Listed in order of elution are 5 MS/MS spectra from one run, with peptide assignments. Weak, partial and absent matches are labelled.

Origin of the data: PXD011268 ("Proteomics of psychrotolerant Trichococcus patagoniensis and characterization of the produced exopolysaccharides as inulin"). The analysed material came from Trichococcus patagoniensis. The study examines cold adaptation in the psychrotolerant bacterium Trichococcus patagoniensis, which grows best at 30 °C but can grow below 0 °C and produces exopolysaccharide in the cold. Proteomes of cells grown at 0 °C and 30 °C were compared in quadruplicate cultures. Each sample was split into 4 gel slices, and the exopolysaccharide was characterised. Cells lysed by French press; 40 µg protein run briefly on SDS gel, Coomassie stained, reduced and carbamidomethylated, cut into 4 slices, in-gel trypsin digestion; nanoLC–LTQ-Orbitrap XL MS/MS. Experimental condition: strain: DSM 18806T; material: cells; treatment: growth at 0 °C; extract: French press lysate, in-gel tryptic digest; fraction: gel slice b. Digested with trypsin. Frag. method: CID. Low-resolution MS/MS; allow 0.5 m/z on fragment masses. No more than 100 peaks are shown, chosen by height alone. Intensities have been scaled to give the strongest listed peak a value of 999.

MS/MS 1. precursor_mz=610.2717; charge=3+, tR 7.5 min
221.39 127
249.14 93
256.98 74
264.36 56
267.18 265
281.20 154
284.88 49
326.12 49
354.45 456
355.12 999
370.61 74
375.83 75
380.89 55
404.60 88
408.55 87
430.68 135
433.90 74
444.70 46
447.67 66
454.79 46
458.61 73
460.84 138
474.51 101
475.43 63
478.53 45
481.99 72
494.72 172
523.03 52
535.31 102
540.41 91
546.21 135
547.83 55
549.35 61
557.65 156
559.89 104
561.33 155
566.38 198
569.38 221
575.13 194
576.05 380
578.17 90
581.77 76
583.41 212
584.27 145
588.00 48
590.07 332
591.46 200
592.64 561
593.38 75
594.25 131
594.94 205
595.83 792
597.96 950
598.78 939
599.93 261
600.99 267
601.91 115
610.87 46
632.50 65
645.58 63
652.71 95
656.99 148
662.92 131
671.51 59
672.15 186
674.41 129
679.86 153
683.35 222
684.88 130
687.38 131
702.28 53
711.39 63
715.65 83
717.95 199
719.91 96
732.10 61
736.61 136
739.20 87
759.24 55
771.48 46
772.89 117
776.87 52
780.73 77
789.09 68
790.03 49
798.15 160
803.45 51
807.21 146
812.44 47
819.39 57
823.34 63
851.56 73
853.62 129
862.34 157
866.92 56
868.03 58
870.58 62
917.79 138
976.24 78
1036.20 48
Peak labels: no assignments
Match: no confident match

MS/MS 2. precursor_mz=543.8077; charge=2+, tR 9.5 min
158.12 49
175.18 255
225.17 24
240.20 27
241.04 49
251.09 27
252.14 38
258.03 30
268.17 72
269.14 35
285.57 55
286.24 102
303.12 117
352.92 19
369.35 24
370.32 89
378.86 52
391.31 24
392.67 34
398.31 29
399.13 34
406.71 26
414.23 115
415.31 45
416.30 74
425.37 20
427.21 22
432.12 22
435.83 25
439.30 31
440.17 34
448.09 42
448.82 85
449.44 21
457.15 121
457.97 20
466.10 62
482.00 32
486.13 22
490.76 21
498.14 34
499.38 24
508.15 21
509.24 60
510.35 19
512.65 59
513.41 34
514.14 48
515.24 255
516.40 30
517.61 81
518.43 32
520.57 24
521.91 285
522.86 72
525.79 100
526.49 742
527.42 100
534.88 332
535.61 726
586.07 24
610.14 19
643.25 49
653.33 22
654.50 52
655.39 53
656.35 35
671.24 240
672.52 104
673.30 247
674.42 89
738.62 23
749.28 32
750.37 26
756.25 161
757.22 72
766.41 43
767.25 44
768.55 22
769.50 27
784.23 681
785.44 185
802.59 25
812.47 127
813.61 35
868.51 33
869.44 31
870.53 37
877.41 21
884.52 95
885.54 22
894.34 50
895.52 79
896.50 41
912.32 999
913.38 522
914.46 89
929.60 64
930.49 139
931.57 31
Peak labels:
| m/z | ion |
|---|---|
| 175.18 | y1 +R |
| 303.12 | y2 +Q |
| 416.30 | y3 +I |
| 673.30 | y5 +EQ |
| 930.49 | y7 +TR |
| 258.03 | b3 +GVT |
| 414.23 | b4 +R |
| 671.24 | b6 +EQ |
| 784.23 | b7 +I |
| 912.32 | b8 +Q |
| 655.39 | y5-H2O |
| 812.47 | y6-NH3 |
| 653.33 | b6-H2O |
| 766.41 | b7-H2O |
| 515.24 | y8++ or a5 |
| 534.88 | precursor-H2O++ |
| 535.61 | precursor-NH3++ |
| 674.42 | y5 isotope |
| 813.61 | y6-NH3 isotope |
| 913.38 | b8 isotope |
| 931.57 | y7 isotope |
Match: GVTREQIQR (prob. 0.95)
Modifications: none
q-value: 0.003
Protein: Elongation factor Tu (tuf, A0A2T5IP87)
Species: Trichococcus patagoniensis

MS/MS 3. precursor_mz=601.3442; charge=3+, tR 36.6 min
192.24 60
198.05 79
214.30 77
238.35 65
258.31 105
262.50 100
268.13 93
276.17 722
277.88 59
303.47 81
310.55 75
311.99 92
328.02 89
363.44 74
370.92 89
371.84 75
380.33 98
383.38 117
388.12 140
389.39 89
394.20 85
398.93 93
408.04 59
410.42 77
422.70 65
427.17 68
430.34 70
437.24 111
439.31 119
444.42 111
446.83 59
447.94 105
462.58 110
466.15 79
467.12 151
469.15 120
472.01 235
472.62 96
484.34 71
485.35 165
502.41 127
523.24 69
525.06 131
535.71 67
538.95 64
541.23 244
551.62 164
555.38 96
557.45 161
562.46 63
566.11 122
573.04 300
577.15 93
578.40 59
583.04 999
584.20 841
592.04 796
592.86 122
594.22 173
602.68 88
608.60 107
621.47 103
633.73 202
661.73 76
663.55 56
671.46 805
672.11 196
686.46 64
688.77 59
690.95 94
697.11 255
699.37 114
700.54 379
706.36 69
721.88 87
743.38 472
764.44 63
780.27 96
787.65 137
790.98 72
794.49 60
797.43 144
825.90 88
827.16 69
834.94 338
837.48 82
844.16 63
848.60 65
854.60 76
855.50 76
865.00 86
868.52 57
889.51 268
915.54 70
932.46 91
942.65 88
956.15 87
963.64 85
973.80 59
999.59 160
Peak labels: no assignments
Match: not identified

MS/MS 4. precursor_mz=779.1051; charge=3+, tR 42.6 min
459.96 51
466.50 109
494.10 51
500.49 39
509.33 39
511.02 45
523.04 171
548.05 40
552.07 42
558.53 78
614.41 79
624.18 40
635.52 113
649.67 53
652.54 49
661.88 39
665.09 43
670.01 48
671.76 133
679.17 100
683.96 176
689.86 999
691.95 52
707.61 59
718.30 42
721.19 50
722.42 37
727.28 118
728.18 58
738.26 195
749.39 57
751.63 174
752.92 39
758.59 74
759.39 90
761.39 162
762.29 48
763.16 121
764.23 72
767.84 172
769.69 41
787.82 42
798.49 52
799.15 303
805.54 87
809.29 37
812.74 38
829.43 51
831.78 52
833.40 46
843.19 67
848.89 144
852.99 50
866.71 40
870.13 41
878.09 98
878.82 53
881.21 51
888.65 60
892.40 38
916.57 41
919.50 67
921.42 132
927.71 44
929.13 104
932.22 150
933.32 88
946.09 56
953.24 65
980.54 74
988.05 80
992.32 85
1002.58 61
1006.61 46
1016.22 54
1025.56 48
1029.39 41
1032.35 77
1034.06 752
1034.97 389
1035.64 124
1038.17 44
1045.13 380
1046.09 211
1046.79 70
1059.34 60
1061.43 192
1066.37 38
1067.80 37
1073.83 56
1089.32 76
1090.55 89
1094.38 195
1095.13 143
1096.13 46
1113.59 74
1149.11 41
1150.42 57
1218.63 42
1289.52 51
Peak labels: no assignments
Match: not identified

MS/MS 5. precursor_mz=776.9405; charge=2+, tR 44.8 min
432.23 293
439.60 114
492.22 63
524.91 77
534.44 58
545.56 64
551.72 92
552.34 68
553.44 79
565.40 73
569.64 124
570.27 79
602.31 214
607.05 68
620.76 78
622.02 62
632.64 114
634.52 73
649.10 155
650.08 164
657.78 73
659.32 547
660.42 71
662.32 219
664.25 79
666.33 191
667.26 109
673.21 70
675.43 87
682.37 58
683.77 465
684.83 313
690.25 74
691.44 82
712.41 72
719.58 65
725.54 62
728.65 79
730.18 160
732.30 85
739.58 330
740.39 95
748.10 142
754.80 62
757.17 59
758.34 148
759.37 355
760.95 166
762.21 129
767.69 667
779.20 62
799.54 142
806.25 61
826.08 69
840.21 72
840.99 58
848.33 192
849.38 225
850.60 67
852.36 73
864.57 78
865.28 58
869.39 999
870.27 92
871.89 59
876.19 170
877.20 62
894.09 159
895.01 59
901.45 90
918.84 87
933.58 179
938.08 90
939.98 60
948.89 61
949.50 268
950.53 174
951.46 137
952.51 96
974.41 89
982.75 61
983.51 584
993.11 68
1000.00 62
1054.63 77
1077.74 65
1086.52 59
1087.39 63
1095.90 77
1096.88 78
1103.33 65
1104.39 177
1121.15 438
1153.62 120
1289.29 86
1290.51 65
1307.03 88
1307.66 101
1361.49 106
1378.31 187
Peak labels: no assignments
Match: not identified